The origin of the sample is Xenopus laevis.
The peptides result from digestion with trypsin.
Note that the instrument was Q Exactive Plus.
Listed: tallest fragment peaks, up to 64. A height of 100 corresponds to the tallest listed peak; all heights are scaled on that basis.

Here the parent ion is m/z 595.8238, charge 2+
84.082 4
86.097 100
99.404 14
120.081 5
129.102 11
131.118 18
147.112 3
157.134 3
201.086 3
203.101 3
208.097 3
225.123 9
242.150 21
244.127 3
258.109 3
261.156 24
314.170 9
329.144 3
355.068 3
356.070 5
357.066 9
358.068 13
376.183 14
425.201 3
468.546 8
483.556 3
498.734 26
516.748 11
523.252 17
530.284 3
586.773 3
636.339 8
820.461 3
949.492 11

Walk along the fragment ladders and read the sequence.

The precursor at m/z 595.8238, charge 2+, has a neutral mass of 1189.633 Da.

Starting from water plus a proton (19.018), the y series reads from the C-terminus:
y1 147.112: +128.094 = K
y2 261.156: +114.044 = N
y3 376.183: +115.027 = D
y4 523.252: +147.069 = F
y5 636.339: +113.087 = L/I
y7 820.461: +184.122 = a gap that fits A + L/I (order open)
y8 949.492: +129.031 = E
Last y -> MH+ (whole peptide): 241.15 = a gap that fits L/I + Q (order open)

Sequence with mass gaps: [241.15 Da]E[184.122 Da]LFDNK. I and L are not distinguished.

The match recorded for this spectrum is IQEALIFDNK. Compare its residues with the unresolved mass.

241.15: IQ, 241.143 by calculation
184.122: AL, 184.121 by calculation
Whole peptide: calculated 1189.634 Da, measured 1189.633.

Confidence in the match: high
Assigned peaks:
- 84.082: imm. K-NH3
- 86.097: imm. L/I
- 120.081: imm. F
- 129.102: y1-H2O
- 147.112: y1
- 201.086: EA internal
- 225.123: b2-NH3
- 242.150: b2
- 244.127: y2-NH3
- 258.109: QE internal
- 261.156: y2
- 314.170: EAL internal
- 329.144: QEA internal
- 376.183: y3
- 425.201: b4-NH3
- 523.252: y4
- 530.284: y9-H2O(2+)
- 636.339: y5
- 820.461: y7
- 949.492: y8